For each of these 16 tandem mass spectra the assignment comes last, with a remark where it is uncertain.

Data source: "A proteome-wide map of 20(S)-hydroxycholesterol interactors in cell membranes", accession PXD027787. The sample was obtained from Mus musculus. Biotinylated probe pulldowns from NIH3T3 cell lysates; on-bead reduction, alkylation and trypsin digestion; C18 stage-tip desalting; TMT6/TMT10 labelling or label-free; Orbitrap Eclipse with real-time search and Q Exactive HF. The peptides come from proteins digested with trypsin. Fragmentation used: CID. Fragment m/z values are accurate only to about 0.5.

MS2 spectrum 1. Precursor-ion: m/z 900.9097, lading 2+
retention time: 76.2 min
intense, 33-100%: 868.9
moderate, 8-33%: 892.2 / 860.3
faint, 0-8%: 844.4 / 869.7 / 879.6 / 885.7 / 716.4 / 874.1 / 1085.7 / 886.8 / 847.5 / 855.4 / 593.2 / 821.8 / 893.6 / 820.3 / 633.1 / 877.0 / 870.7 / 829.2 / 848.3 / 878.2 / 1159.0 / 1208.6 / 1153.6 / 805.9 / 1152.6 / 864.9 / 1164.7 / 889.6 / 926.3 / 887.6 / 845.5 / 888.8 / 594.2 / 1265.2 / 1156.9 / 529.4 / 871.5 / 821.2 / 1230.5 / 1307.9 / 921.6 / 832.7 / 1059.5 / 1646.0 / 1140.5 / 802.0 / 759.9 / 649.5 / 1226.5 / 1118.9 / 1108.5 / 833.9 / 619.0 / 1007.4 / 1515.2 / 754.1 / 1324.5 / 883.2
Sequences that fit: {"[TMT6plex]-SM[Oxidation]ELSDISNENC[Carbamidomethyl]R with an M+1 precursor": "40%"}
Fragment annotation: {"593.2": "b3", "594.2": "b3 M+1"}

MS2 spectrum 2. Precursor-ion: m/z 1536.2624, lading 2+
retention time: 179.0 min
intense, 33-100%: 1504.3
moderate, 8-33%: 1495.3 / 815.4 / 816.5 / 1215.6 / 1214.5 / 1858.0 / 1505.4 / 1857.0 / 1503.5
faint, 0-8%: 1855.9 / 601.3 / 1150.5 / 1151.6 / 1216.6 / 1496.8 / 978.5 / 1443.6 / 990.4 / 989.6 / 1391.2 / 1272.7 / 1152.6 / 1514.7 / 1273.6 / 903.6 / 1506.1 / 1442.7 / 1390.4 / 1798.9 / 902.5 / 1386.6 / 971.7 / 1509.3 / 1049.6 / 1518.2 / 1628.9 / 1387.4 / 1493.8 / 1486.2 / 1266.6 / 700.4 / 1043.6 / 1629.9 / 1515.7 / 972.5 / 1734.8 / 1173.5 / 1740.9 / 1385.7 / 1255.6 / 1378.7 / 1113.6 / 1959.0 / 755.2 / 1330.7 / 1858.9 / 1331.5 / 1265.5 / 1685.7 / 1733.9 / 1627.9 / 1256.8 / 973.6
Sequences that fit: {"[TMT6plex]-EIEVDSSPSVLEILDTAGTEQFASM[Oxidation]R with an M+2 precursor": "90%", "[TMT6plex]-EIEVDSSPSVLEILDTAGTEQ[Deamidated]FASM[Oxidation]R with an M+1 precursor": "5%"}
The 1 Da shift has two readings: isotope or deamidation.
Chemical formula: C128[13C]4H214N31[15N]O49S | Bond coverage: 13 of 25
Fragment annotation (top candidate): {"815.4": "b5", "1214.5": "y11", "1857.0": "b15 M+1", "1855.9": "b15", "601.3": "b3", "1496.8": "b12-H2O", "989.6": "b7", "1272.7": "b10", "1514.7": "b12", "1273.6": "b10 M+1", "1442.7": "y13", "902.5": "b6", "700.4": "b4", "1515.7": "b12 M+1", "1173.5": "b9", "1740.9": "b14", "1385.7": "b11", "1113.6": "y10", "1627.9": "b13"}

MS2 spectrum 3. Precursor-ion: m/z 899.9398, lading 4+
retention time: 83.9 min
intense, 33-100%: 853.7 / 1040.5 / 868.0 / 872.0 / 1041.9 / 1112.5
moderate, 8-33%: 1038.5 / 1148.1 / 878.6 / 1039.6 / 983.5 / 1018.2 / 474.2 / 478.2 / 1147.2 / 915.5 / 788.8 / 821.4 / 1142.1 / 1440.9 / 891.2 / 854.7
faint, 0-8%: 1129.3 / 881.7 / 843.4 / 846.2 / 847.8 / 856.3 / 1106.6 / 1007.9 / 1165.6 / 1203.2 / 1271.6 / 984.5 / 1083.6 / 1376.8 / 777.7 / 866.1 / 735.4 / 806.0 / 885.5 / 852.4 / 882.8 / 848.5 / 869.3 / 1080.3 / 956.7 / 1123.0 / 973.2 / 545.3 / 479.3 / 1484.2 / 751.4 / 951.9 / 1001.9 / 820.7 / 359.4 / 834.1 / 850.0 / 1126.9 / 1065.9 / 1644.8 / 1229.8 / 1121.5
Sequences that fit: {"[TMT6plex]-EDAPPEDK[TMT6plex]ESESEAK[TMT6plex]LDGETASDSESR with an M+1 precursor": "99%"}
Chemical formula: C139[13C]12H242N35[15N]3O62 | Bond coverage: 11 of 26
Fragment annotation: {"853.7": "b17^3", "1040.5": "b23^3", "872.0": "y20^3", "1041.9": "y25^3", "1112.5": "b25^3", "1038.5": "y10", "1039.6": "y10 M+1", "983.5": "b7", "1018.2": "y24^3", "474.2": "b2", "478.2": "y4", "915.5": "b19^3", "843.4": "b11^2", "1165.6": "b15^2", "984.5": "b7 M+1", "735.4": "b9^2", "852.4": "y8", "545.3": "b3", "479.3": "y4 M+1", "751.4": "y7"}

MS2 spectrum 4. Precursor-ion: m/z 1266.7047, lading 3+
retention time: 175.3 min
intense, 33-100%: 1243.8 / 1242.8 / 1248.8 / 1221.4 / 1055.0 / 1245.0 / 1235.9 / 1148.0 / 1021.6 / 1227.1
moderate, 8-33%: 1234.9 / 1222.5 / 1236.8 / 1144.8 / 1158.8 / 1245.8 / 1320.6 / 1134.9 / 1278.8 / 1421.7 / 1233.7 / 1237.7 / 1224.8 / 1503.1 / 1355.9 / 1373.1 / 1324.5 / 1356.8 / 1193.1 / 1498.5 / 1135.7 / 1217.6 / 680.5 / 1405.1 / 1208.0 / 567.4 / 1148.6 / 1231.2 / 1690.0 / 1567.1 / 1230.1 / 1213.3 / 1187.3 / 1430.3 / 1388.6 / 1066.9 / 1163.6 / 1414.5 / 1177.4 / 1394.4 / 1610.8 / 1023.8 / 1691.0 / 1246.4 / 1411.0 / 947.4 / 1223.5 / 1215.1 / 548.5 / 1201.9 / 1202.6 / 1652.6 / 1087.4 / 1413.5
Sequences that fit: {"[TMT6plex]-SIHIILDLTPNYQGQNAWFLPAQADIVATK[TMT6plex] with an M+2 precursor": "50%"}
Fragment annotation: {"1242.8": "y10", "1221.4": "b19^2", "1055.0": "b17^2", "1235.9": "b9", "1148.0": "b18^2", "1236.8": "b9 M+1", "1134.9": "b8", "1224.8": "y10-H2O", "1503.1": "y12", "1355.9": "y11", "1356.8": "y11 M+1", "1135.7": "b8 M+1", "680.5": "b4", "567.4": "b3", "1388.6": "y23^2", "548.5": "y3"}

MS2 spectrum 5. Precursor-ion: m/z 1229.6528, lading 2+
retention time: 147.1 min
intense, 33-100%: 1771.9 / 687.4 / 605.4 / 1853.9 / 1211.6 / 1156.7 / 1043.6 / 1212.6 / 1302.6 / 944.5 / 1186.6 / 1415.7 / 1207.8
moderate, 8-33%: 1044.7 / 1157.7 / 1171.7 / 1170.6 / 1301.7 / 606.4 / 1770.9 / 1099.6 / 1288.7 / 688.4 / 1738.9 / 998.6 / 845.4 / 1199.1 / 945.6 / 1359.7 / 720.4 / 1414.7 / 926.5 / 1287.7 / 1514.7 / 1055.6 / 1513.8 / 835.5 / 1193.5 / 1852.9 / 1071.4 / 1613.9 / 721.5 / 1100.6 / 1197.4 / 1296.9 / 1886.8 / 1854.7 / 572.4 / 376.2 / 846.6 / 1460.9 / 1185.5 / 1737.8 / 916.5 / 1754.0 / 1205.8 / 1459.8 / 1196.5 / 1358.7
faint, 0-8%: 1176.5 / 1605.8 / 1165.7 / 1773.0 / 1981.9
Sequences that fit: {"[TMT6plex]-TIQDGTVVLMATYDDGATK[TMT6plex] with an M+1 precursor": "99%"}
Chemical formula: C101[13C]8H179N23[15N]2O36S | Bond coverage: 13 of 18
Fragment annotation: {"687.4": "b4", "605.4": "y4", "1156.7": "b9", "1043.6": "b8", "944.5": "b7", "1044.7": "b8 M+1", "1157.7": "b9 M+1", "1170.6": "y9", "1301.7": "y10", "606.4": "y4 M+1", "1770.9": "y15", "1099.6": "y8", "688.4": "b4 M+1", "998.6": "y7", "845.4": "b6", "945.6": "b7 M+1", "720.4": "y5", "1414.7": "y11", "926.5": "b7-H2O", "1287.7": "b10", "1514.7": "y12 M+1", "1513.8": "y12", "835.5": "y6", "1852.9": "b15", "1100.6": "y8 M+1", "572.4": "b3", "376.2": "y1", "846.6": "b6 M+1", "1737.8": "b14", "916.5": "a7", "1459.8": "b12", "1358.7": "b11", "1605.8": "b13-NH3"}

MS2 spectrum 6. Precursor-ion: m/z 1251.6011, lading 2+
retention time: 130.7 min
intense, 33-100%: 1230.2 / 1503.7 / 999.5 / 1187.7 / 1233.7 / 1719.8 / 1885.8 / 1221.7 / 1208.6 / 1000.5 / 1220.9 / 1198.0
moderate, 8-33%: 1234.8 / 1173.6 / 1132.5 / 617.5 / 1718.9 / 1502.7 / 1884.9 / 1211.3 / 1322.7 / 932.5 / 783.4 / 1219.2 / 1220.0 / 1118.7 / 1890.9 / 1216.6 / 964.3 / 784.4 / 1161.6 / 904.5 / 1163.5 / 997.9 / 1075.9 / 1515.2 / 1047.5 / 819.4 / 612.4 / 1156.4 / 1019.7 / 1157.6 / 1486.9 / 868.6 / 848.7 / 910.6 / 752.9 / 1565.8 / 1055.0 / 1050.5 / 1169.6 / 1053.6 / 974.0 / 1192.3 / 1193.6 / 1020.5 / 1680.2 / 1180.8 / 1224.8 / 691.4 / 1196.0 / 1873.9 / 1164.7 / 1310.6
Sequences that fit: {"[TMT6plex]-GPLN[Deamidated]GDTDYFGQQFDQLSNR": "60%"}
Fragment annotation: {"1885.8": "b15", "617.5": "y5", "1718.9": "y14", "1502.7": "y12", "1890.9": "y16", "784.4": "b6", "1163.5": "b9", "612.4": "b4", "1164.7": "b9 M+1", "1310.6": "b10"}

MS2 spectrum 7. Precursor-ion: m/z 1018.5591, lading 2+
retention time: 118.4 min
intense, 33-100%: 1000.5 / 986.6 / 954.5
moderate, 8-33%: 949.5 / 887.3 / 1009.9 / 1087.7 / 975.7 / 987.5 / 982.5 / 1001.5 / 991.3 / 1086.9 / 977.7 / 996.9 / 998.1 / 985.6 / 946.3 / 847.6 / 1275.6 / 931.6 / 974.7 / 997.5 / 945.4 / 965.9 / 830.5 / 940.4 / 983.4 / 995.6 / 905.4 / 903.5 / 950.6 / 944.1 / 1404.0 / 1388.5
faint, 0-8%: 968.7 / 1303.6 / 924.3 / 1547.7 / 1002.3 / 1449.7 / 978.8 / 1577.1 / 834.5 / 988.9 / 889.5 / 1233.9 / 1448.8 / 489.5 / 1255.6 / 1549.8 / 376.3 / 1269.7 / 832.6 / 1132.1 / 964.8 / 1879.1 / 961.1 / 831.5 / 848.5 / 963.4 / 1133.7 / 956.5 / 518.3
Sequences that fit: {"[TMT6plex]-TETAESTPSWQ[Deamidated]VLK[TMT6plex]": "60%", "[TMT6plex]-PFIFNTFQC[Carbamidomethyl]YLK[TMT6plex]": "15%", "[TMT6plex]-TETAESTPSWQVLK[TMT6plex] with an M+1 precursor": "5%"}
Fragment annotation (top candidate): {"949.5": "b7", "1009.9": "prec-H2O^2", "1087.7": "y7", "1275.6": "y9", "931.6": "b7-H2O", "830.5": "b6-H2O", "903.5": "y5", "950.6": "b7 M+1", "1547.7": "b12", "1449.7": "b11 M+1", "1577.1": "y12", "1448.8": "b11", "489.5": "y2", "376.3": "y1", "831.5": "b6-H2O M+1", "1133.7": "b9"}

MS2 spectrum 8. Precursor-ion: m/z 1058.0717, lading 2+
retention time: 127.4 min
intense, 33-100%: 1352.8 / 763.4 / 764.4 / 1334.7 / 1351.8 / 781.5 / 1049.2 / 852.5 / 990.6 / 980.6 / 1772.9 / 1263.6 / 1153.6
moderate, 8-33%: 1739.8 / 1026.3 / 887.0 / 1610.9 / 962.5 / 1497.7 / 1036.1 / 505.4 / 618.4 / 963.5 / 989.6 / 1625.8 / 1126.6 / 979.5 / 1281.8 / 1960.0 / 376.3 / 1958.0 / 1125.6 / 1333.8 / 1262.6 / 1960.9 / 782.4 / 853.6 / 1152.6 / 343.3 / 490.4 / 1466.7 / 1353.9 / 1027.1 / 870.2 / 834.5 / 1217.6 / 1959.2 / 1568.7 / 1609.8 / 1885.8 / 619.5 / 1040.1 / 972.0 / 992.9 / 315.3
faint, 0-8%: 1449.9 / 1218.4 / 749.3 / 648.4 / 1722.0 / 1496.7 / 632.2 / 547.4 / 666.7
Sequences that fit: {"[TMT6plex]-LFGTDAQYHAYIEK[TMT6plex] with an M+1 precursor": "65%", "[TMT6plex]-LFGTDAQ[Deamidated]YHAYIEK[TMT6plex]": "30%"}
The 1 Da shift has two readings: isotope or deamidation.
Fragment annotation (top candidate): {"763.4": "b5", "1334.7": "y9-NH3", "1351.8": "y9", "781.5": "y4", "852.5": "y5", "1263.6": "y8-NH3", "962.5": "b7", "505.4": "y2", "618.4": "y3", "989.6": "y6", "376.3": "y1", "1125.6": "b8", "1333.8": "b10 or y9-H2O", "1262.6": "b9", "782.4": "y4 M+1", "853.6": "y5 M+1", "1152.6": "y7", "343.3": "b1", "490.4": "b2", "1466.7": "y10", "870.2": "b13^2", "834.5": "b6 or y5-H2O", "1609.8": "b12", "619.5": "y3 M+1", "315.3": "a1", "1449.9": "y10-NH3", "749.3": "b11^2", "648.4": "b4", "1722.0": "b13-NH3", "1496.7": "b11", "547.4": "b3"}

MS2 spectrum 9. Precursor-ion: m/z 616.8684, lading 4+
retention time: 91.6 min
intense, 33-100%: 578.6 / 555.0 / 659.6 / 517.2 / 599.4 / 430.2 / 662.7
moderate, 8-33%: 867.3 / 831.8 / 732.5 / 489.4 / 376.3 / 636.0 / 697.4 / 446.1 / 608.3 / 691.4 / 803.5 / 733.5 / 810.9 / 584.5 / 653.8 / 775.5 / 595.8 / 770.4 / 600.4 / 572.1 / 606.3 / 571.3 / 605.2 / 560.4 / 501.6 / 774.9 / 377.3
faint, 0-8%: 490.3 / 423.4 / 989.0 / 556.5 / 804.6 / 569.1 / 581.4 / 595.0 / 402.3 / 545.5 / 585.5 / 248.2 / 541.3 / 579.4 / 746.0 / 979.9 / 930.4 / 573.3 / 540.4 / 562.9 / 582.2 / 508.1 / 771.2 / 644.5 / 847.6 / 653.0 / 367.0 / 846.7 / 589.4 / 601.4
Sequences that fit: {"[TMT6plex]-RK[TMT6plex]EEPPQPQLAN[Deamidated]GALK[TMT6plex]": "90%"}
Chemical formula: C101[13C]12H189N26[15N]3O31 | Precursor mass error: +1.1 ppm | Bond coverage: 8 of 15
Fragment annotation: {"578.6": "b11^3", "555.0": "b10^3", "659.6": "b14^3", "517.2": "b9^3", "599.4": "y4-H2O", "662.7": "b7^2", "867.3": "b11^2", "831.8": "b10^2", "732.5": "y5 or y12^2", "489.4": "y2", "376.3": "y1", "697.4": "b15^3", "803.5": "y6", "600.4": "y4-H2O M+1", "571.3": "y9^2", "560.4": "y3", "501.6": "b4^2", "774.9": "b9^2", "377.3": "y1 M+1", "490.3": "y2 M+1", "804.6": "y6 M+1", "402.3": "y6^2"}

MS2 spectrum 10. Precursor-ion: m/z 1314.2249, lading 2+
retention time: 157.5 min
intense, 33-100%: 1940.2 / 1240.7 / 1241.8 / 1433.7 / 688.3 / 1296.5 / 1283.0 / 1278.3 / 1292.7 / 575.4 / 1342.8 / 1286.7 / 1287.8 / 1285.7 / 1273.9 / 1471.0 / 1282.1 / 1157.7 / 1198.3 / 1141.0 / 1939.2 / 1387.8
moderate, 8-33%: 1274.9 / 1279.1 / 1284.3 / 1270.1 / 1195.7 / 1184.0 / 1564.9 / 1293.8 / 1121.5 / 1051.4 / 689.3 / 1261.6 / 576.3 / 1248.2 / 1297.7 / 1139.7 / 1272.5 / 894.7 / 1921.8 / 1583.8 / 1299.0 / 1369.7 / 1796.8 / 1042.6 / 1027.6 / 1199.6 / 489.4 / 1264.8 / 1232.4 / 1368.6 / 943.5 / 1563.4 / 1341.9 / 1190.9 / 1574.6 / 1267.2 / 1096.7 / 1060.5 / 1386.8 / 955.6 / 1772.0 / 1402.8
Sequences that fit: {"[TMT6plex]-ESEIPASTIQTPSYGFSLLK[TMT6plex] with an M+1 precursor": "85%"}
Chemical formula: C114[13C]8H194N24[15N]2O37 | Bond coverage: 7 of 19
Fragment annotation: {"1240.7": "y9", "1241.8": "y9 M+1", "688.3": "b4", "575.4": "b3", "1285.7": "b10", "1157.7": "b9", "1939.2": "y16", "1564.9": "y12-H2O", "689.3": "b4 M+1", "576.3": "b3 M+1", "1139.7": "b9-H2O", "1369.7": "b11-NH3", "1027.6": "b8-NH3", "489.4": "y2", "943.5": "b7", "1341.9": "y10", "1386.8": "b11"}

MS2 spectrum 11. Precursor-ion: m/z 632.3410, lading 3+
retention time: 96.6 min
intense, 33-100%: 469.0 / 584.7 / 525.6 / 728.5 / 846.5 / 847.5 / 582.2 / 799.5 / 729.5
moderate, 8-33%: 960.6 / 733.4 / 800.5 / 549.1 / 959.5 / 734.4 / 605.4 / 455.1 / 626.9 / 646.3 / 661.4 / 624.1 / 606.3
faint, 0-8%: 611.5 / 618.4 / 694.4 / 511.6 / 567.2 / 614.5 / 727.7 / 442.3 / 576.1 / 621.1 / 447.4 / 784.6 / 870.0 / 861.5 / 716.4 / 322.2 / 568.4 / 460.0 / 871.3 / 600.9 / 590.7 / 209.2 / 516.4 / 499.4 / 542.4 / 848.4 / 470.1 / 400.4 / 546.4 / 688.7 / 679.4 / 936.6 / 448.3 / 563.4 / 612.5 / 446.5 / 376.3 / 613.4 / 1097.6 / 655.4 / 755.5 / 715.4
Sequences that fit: {"[TMT6plex]-VAVNDAHLLQYNH[Oxidation]R": "70%"}
Fragment annotation: {"469.0": "b7^2", "584.7": "y9^2", "525.6": "b8^2", "728.5": "b5", "846.5": "y6", "582.2": "b9^2", "799.5": "b6", "729.5": "b5 M+1", "733.4": "y5", "549.1": "y8^2", "959.5": "y7", "605.4": "y4", "646.3": "b10^2", "606.3": "y4 M+1", "727.7": "b11^2", "442.3": "y3", "716.4": "y5-NH3", "499.4": "b3", "400.4": "b2", "936.6": "b7", "715.4": "y5-H2O"}

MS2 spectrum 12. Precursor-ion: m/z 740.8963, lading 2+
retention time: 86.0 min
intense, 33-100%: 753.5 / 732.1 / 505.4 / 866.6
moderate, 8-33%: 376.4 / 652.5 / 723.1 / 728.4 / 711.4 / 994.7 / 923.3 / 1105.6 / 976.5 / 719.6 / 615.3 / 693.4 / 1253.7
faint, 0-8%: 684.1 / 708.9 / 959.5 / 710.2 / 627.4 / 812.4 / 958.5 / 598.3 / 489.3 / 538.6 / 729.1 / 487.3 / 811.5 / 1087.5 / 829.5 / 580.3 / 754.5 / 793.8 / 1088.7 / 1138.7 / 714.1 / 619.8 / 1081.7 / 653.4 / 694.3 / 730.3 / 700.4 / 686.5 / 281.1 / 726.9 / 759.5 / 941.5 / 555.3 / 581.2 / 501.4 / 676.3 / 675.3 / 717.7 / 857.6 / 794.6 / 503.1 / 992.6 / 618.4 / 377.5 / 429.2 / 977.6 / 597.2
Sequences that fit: {"LNDGSQITFEK[TMT6plex]": "99%"}
Chemical formula: C62[13C]4H106N15[15N]O22 | Precursor mass error: +0.6 ppm | Bond coverage: 9 of 10
Fragment annotation: {"753.5": "y4", "732.1": "prec-H2O^2", "505.4": "y2", "866.6": "y5", "376.4": "y1", "652.5": "y3", "728.4": "b7", "711.4": "b7-NH3", "994.7": "y6", "1105.6": "b10", "976.5": "b9", "615.3": "b6", "1253.7": "y9", "959.5": "b9-NH3", "627.4": "y9^2", "812.4": "b8-NH3", "958.5": "b9-H2O", "598.3": "b6-NH3", "487.3": "b5", "811.5": "b8-H2O", "1087.5": "b10-H2O", "829.5": "b8", "754.5": "y4 M+1", "1138.7": "y8", "1081.7": "y7", "653.4": "y3 M+1", "700.4": "a7", "377.5": "y1 M+1", "597.2": "b6-H2O"}

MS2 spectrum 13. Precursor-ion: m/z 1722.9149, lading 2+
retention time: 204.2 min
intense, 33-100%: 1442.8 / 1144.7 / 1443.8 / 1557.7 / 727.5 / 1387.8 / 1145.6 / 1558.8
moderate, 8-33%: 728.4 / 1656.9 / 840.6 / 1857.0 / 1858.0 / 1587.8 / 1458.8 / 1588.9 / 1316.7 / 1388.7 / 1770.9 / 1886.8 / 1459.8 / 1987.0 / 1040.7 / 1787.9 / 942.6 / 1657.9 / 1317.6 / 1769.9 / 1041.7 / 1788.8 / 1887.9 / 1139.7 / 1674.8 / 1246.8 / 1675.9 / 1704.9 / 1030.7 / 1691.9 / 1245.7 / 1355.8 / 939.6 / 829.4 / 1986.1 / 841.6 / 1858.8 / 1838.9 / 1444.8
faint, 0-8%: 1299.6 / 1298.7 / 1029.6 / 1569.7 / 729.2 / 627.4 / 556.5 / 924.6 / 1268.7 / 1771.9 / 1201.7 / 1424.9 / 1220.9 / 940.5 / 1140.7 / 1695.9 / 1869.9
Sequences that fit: {"[TMT6plex]-TGPAATTLSDTAAAESLVDSSEVTVIGFFK[TMT6plex] with an M+1 precursor": "99%"}
Chemical formula: C147[13C]8H249N33[15N]2O52 | Bond coverage: 22 of 29
Fragment annotation: {"1442.8": "y11", "1144.7": "b10", "1443.8": "y11 M+1", "1557.7": "y12", "727.5": "y4", "1387.8": "b13", "1145.6": "b10 M+1", "1558.8": "y12 M+1", "1656.9": "y13", "840.6": "y5", "1857.0": "y15", "1858.0": "y15 M+1", "1587.8": "b15", "1458.8": "b14", "1588.9": "b15 M+1", "1316.7": "b12", "1388.7": "b13 M+1", "1459.8": "b14 M+1", "1040.7": "y7", "1787.9": "b17", "942.6": "b8", "1657.9": "y13 M+1", "1317.6": "b12 M+1", "1769.9": "y14 or b17-H2O", "1041.7": "y7 M+1", "1788.8": "b17 M+1", "1139.7": "y8", "1674.8": "b16", "1675.9": "b16 M+1", "1245.7": "b11", "1355.8": "y10", "939.6": "y6", "829.4": "b7", "1986.1": "y16", "841.6": "y5 M+1", "1298.7": "b12-H2O", "1029.6": "b9", "1569.7": "b15-H2O", "627.4": "b5", "556.5": "b4", "924.6": "b8-H2O", "1268.7": "y9", "1424.9": "y11-H2O", "940.5": "y6 M+1", "1140.7": "y8 M+1", "1869.9": "b18-NH3"}

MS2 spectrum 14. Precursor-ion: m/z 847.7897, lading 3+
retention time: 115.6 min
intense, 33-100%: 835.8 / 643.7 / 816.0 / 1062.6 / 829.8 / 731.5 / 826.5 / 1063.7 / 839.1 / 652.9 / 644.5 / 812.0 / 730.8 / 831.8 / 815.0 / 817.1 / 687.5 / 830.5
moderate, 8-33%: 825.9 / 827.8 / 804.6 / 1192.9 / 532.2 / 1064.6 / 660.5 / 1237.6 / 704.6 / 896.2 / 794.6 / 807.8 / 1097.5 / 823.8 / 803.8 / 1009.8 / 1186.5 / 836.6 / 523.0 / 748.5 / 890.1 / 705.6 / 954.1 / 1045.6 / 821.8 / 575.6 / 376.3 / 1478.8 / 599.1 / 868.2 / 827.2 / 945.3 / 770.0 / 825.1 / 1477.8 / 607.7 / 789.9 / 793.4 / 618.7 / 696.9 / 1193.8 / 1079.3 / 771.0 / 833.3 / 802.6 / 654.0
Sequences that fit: {"[TMT6plex]-VSIASEVESTASSPSSSSLQK[TMT6plex] with an M+2 precursor": "70%"}
Fragment annotation: {"1062.6": "y8", "1063.7": "y8 M+1", "831.8": "b15^2", "687.5": "b5", "704.6": "y4", "748.5": "y13^2", "1045.6": "y8-NH3", "575.6": "y9^2", "376.3": "y1", "1477.8": "b13", "618.7": "y10^2"}

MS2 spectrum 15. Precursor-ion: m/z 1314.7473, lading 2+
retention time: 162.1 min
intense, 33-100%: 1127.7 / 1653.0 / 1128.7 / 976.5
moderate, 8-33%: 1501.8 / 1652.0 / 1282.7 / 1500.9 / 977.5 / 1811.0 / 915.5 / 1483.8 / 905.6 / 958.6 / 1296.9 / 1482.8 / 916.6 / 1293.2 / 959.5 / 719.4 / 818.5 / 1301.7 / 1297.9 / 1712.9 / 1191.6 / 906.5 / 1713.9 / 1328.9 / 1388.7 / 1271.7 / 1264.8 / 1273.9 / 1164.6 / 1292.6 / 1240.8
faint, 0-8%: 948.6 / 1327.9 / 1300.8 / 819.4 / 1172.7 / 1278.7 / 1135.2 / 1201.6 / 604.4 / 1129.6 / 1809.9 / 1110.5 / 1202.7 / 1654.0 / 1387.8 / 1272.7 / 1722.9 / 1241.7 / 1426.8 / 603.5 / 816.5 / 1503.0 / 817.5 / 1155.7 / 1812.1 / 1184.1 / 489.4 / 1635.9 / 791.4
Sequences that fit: {"[TMT6plex]-APSFSVSAPQVSIPDVNVNLK[TMT6plex] with an M+1 precursor": "99%"}
Chemical formula: C113[13C]8H197N27[15N]2O35 | Bond coverage: 12 of 20
Fragment annotation: {"1127.7": "y8", "1128.7": "y8 M+1", "976.5": "b8", "1652.0": "y13", "1282.7": "b11-H2O", "1500.9": "b13", "977.5": "b8 M+1", "915.5": "y6", "1483.8": "b13-NH3", "905.6": "b7 or y15^2", "958.6": "b8-H2O", "1482.8": "b13-H2O", "916.6": "y6 M+1", "959.5": "b8-H2O M+1", "719.4": "b5", "818.5": "b6", "1712.9": "b15", "1713.9": "b15 M+1", "1240.8": "y9", "948.6": "a8", "1327.9": "y10", "1300.8": "b11", "1201.6": "b10", "604.4": "a4", "1809.9": "y15", "1387.8": "b12", "1722.9": "y14", "1241.7": "y9 M+1", "1426.8": "y11", "603.5": "y3", "816.5": "y5", "489.4": "y2"}

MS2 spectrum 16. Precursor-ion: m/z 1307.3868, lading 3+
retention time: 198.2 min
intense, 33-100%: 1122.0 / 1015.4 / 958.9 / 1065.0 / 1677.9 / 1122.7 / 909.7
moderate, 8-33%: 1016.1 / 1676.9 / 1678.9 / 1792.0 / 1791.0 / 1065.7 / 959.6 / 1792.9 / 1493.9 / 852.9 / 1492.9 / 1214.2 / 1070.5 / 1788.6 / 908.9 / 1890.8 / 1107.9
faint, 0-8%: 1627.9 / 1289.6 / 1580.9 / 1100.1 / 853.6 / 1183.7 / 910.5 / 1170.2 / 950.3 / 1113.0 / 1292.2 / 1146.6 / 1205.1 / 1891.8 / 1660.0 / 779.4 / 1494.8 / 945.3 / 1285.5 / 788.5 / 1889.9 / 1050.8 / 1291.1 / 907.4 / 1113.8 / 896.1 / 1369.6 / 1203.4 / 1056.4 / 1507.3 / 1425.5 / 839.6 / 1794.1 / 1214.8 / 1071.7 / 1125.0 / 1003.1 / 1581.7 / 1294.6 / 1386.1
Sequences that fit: {"[TMT6plex]-DAPQFK[TMT6plex]PN[Deamidated]FAELVLVNPSPVLIYQISSSETR with an M+1 precursor": "45%", "[TMT6plex]-DAPQ[Deamidated]FK[TMT6plex]PNFAELVLVNPSPVLIYQISSSETR with an M+1 precursor": "30%", "[TMT6plex]-DAPQFK[TMT6plex]PNFAELVLVNPSPVLIYQISSSETR with an M+2 precursor": "15%"}
The 1 Da shift has two readings: isotope or deamidation.
Fragment annotation (top candidate): {"1122.0": "b16^2", "1015.4": "b14^2", "958.9": "b13^2", "1065.0": "b15^2", "909.7": "b12^2", "1676.9": "y15", "1792.0": "y16 M+1", "1791.0": "y16", "852.9": "b11^2", "1492.9": "y13", "1214.2": "b18^2", "1070.5": "y9", "1107.9": "y20^2", "1183.7": "y10", "779.4": "y7", "788.5": "b5", "1889.9": "y17", "907.4": "y8", "896.1": "y16^2", "1425.5": "b22^2", "1071.7": "y9 M+1"}